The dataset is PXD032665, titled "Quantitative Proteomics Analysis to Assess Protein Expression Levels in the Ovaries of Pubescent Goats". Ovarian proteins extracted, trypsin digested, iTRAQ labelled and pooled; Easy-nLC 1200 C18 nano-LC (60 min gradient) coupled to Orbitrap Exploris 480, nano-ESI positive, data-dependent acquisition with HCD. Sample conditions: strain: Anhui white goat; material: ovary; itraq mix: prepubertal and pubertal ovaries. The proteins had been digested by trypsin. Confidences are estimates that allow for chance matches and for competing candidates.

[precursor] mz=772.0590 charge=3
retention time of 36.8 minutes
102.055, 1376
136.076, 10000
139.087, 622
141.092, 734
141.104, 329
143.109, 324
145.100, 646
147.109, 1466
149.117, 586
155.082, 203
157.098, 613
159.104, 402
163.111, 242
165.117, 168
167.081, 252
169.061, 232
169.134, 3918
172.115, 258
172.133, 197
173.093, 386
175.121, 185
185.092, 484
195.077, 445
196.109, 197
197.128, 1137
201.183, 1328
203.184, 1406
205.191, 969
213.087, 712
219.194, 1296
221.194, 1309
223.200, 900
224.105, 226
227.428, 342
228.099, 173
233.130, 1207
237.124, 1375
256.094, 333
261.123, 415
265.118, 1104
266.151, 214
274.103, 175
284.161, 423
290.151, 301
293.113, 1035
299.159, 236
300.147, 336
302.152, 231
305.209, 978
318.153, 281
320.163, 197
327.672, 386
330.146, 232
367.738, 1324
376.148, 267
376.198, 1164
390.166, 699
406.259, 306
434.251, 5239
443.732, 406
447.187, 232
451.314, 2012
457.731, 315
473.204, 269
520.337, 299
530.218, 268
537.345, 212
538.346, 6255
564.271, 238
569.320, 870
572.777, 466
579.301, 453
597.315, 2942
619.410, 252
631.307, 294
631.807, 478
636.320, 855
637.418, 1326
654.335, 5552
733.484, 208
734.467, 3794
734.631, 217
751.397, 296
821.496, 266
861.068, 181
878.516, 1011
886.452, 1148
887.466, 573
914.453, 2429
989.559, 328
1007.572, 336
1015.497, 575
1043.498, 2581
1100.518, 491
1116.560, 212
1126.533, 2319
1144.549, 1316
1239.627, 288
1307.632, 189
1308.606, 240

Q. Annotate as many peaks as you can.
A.
  102.055 immonium E
  136.076 immonium Y
  155.082 internal GP
  157.098 internal SP-CO
  167.081 internal SP-H2O
  169.134 internal PV-CO
  185.092 internal SP
  197.128 internal PV
  237.124 internal TY-CO
  256.094 internal EGS-H2O
  261.123 internal PY
  265.118 internal TY
  266.151 internal SPV-H2O
  274.103 internal EGS
  284.161 internal SPV
  293.113 internal YE
  305.209 whole tag
  367.738 y4^2
  390.166 internal PYE
  406.259 a1
  434.251 b1
  447.187 internal GPYE
  451.314 y1
  520.337 y2-H2O
  538.346 y2
  569.320 a2
  579.301 b2-H2O
  597.315 b2
  619.410 y3-H2O
  636.320 b3-H2O
  637.418 y3
  654.335 b3
  734.467 y4
  751.397 b4
  821.496 y5
  878.516 y6
  886.452 a5
  914.453 b5
  989.559 y7-H2O
  1007.572 y7
  1015.497 a6
  1043.498 b6
  1126.533 b7-H2O
  1144.549 b7
  1307.632 b8

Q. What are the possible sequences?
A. [iTRAQ8plex]-EYGPYETYEGSPVSK[iTRAQ8plex]
Confidence in the match: very strong, 99%
Could also be: -

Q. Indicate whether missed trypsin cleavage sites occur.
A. No.

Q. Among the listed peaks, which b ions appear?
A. b1, b2, b3, b4, b5, b6, b7 and b8.

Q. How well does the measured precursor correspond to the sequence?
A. The computed m/z is 772.0615; the error is therefore -3.2 ppm.